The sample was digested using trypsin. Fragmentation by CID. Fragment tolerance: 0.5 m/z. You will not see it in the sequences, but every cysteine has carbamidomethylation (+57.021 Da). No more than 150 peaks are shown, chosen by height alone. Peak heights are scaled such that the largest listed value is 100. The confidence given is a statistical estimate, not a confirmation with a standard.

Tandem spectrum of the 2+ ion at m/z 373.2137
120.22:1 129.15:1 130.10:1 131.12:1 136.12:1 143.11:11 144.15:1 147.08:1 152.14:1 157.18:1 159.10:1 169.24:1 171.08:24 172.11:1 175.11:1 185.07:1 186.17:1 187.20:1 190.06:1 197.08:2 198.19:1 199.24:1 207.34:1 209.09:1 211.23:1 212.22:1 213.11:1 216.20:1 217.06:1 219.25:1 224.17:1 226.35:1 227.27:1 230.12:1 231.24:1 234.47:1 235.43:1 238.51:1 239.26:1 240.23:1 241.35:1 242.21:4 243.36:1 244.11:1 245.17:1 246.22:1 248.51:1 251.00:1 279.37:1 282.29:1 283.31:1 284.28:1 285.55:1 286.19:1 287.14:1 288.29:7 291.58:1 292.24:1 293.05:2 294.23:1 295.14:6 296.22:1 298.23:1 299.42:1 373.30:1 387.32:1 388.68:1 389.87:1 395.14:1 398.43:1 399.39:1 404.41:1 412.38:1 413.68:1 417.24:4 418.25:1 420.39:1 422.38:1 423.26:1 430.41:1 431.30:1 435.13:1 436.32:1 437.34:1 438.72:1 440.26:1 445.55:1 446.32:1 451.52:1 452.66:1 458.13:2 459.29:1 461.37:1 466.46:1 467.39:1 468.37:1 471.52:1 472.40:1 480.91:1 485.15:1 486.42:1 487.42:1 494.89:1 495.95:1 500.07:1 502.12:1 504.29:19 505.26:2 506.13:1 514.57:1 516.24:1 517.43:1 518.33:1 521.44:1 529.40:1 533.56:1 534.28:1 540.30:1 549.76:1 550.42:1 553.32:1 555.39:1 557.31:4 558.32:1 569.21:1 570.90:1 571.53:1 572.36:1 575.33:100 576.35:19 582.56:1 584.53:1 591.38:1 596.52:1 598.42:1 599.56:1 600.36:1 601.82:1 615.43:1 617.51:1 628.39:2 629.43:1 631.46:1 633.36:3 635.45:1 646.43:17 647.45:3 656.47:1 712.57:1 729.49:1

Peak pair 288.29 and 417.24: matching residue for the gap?
Between the peaks lies a gap of 128.95, matching glutamate (E), for which the residue mass is 129.04.

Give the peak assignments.
m/z 288.29: y2
m/z 417.24: y3
m/z 504.29: y4
m/z 575.33: y5
m/z 646.43: y6
m/z 171.08: b2
m/z 242.21: b3
m/z 557.31: y5-H2O
m/z 143.11: a2
m/z 418.25: y3 13C
m/z 505.26: y4 13C
m/z 558.32: y5-H2O 13C
m/z 576.35: y5 13C
m/z 647.45: y6 13C

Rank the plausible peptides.
VAASELR (prob. 99%)